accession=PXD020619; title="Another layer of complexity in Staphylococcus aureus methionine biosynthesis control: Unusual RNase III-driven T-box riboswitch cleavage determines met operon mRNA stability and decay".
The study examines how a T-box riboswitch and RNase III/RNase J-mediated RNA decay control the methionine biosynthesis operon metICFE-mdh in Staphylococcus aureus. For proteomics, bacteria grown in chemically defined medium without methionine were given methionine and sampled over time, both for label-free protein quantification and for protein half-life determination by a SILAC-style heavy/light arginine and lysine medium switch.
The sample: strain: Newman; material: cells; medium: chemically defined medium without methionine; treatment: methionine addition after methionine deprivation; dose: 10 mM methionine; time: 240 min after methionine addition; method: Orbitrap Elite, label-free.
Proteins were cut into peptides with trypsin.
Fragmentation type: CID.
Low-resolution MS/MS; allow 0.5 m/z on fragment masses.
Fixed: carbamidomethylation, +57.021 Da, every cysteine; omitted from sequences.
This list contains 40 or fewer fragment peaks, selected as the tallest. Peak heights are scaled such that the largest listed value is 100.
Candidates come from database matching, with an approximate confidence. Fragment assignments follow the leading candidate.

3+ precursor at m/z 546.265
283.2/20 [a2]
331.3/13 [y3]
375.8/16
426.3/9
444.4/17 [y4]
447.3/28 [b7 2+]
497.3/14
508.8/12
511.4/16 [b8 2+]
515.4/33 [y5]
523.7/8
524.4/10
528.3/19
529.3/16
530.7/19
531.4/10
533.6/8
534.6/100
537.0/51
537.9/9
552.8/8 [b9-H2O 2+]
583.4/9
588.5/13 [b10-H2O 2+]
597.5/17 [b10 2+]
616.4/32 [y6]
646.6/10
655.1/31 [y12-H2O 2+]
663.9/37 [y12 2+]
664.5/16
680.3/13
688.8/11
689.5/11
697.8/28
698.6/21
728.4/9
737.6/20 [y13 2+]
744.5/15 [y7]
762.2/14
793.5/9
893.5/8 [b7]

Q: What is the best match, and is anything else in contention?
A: YFGHCIDQTALSPK
Assignment confidence: 99%
Other candidates: n/a

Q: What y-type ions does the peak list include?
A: y3, y4, y5, y6, y7, y12 and y13.

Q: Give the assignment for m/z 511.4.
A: The peak at m/z 511.4 is b8 2+: the first 8 residues (YFGHCIDQ), charge 2+.

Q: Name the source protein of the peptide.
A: DNA polymerase III PolC-type (polC, A6QGG4), residues 95 to 108.